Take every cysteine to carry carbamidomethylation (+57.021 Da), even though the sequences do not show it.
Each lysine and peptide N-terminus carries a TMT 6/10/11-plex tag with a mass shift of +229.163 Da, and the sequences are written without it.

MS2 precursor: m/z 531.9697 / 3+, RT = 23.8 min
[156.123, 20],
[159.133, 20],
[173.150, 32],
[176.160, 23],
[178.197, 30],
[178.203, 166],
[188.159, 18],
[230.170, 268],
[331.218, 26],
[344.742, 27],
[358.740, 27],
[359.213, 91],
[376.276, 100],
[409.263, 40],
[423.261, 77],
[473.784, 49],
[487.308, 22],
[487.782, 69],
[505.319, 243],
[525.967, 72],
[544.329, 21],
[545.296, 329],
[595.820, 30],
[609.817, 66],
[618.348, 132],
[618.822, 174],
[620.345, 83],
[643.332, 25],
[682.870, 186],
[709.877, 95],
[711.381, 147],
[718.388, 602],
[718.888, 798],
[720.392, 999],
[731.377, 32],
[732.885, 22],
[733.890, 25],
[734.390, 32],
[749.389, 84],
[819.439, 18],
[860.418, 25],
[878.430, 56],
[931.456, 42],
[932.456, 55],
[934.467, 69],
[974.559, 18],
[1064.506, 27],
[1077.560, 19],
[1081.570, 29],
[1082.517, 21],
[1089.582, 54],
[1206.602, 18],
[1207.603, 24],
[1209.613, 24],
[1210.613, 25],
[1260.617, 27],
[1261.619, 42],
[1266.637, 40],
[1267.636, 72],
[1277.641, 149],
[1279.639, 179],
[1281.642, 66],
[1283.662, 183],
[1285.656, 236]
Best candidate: EKEEN(deam)EK (confidence 0.99)
Chemical formula: C60[13C]12H119N12[15N]3O24
Explained intensity: 27%
Backbone bonds with an ion: 6 of 6
Organism: Mus musculus
Fragment assignments: 230.170 = cleaved tag; 331.218 = a1; 358.740 = b2 2+; 359.213 = b1; 376.276 = y1; 423.261 = b3 2+; 487.308 = y2-H2O; 487.782 = b4 2+; 505.319 = y2; 525.967 = parent-H2O 3+; 545.296 = b5 2+; 609.817 = b6 2+; 618.348 = y6 2+; 620.345 = y3; 731.377 = y4-H2O; 749.389 = y4; 860.418 = y5-H2O; 878.430 = y5; 974.559 = b4; 1089.582 = b5

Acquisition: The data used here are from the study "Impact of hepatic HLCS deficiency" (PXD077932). In terms of species, the sample is from Mus musculus. The protease here was trypsin. Note that the data were acquired on Orbitrap Fusion Lumos with HCD fragmentation.